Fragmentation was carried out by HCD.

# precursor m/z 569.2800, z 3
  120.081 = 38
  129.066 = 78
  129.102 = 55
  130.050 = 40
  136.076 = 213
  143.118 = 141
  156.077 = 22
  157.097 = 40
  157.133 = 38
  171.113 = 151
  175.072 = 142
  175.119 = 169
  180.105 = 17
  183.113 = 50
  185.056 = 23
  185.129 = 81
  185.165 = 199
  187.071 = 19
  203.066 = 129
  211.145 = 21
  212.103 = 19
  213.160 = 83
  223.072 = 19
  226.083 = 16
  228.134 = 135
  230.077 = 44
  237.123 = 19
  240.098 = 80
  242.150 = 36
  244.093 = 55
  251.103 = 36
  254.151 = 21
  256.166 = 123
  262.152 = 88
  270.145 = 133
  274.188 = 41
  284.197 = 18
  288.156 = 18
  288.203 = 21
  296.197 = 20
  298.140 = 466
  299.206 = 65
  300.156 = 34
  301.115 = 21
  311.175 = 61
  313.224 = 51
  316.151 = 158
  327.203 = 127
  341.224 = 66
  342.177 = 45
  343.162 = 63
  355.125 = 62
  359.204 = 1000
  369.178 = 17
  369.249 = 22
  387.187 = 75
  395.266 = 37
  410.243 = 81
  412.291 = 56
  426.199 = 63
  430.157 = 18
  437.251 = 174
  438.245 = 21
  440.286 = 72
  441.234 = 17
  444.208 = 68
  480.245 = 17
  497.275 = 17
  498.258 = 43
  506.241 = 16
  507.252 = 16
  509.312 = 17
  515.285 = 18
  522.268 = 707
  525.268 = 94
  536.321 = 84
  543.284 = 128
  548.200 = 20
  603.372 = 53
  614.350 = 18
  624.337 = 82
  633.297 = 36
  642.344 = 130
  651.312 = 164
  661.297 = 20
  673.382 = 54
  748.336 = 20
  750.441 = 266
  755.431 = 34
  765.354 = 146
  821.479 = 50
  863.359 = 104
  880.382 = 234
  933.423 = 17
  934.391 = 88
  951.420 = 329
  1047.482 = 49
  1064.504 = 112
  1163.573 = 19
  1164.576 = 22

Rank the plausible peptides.
  DSLAGVVIADNEYPSR (prob. 90%)

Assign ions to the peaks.
internal AG: 129.066
internal GV-28: 129.102
Y immonium: 136.076
internal GV: 157.097
internal LA-28: 157.133
a2: 175.072
y1: 175.119
y3^2+: 180.105
b2-18: 185.056
internal LA: 185.129
internal VI-28: 185.165
internal AD: 187.071
b2: 203.066
internal VI: 213.160
internal NE-18: 226.083
internal AGV: 228.134
internal DN: 230.077
internal LAG: 242.150
internal NE: 244.093
internal GVV: 256.166
y2: 262.152
internal VIA: 284.197
a3: 288.156
b3-18: 298.140
internal IAD: 300.156
internal ADN: 301.115
b3: 316.151
internal AGVV: 327.203
y3-17: 342.177
y3: 359.204
b4-18: 369.178
internal GVVI: 369.249
b4: 387.187
b5-18: 426.199
internal ADNE: 430.157
b5: 444.208
a6: 515.285
y4: 522.268
b6-18: 525.268
b6: 543.284
a7: 614.350
b7-18: 624.337
y5-18: 633.297
b7: 642.344
y5: 651.312
b8: 755.431
y6: 765.354
y7-17: 863.359
y7: 880.382
y8-17: 934.391
y8: 951.420
y9-17: 1047.482
y9: 1064.504
y10: 1163.573
y10 isotope: 1164.576

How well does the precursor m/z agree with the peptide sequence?
The calculated value is m/z 569.2846, and the resulting error is -8.0 ppm.

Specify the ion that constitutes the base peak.
Ion y3 is the peak at m/z 359.204: the last 3 residues (PSR), charge 1+.

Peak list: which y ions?
y1, y2, y3, y4, y5, y6, y7, y8, y9 and y10.

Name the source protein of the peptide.
Synaptobrevin homolog YKT6 (YKT6, O15498), residues 73 to 88.